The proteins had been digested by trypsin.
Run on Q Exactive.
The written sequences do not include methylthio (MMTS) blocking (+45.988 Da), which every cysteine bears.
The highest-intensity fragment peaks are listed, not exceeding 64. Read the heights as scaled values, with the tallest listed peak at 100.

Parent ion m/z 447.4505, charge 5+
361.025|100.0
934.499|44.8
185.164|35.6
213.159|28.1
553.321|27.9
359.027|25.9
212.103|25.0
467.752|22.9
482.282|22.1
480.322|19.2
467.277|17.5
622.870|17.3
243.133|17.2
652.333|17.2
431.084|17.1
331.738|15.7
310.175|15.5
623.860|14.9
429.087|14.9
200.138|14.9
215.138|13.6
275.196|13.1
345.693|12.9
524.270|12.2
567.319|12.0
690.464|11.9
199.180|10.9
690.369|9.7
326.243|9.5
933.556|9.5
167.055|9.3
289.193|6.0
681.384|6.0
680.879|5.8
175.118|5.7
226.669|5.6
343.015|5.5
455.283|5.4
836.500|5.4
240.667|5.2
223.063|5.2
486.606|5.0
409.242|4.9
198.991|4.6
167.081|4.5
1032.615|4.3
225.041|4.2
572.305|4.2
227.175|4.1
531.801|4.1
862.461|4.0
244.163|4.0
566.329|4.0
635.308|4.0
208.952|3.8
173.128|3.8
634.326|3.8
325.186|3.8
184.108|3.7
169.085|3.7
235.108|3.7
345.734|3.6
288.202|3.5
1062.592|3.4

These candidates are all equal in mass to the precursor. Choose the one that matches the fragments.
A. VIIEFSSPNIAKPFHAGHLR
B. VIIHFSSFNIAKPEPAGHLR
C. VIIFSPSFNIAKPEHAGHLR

A; VIIEFSSPNIAKPFHAGHLR.

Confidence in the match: confident, 99%
Assigned peaks: 934.499 -> y_8, 185.164 -> a_2, 213.159 -> b_2, 553.321 -> y_5, 467.752 -> y_8²⁺, 482.282 -> y_4, 623.860 -> y_11²⁺, 345.693 -> y_6²⁺, 567.319 -> y_10²⁺, 326.243 -> b_3, 681.384 -> y_12²⁺ isotope, 680.879 -> y_12²⁺, 175.118 -> y_1, 455.283 -> b_4, 486.606 -> y_13³⁺, 531.801 -> y_9²⁺, 325.186 -> PNI internal, 288.202 -> y_2, 1062.592 -> y_9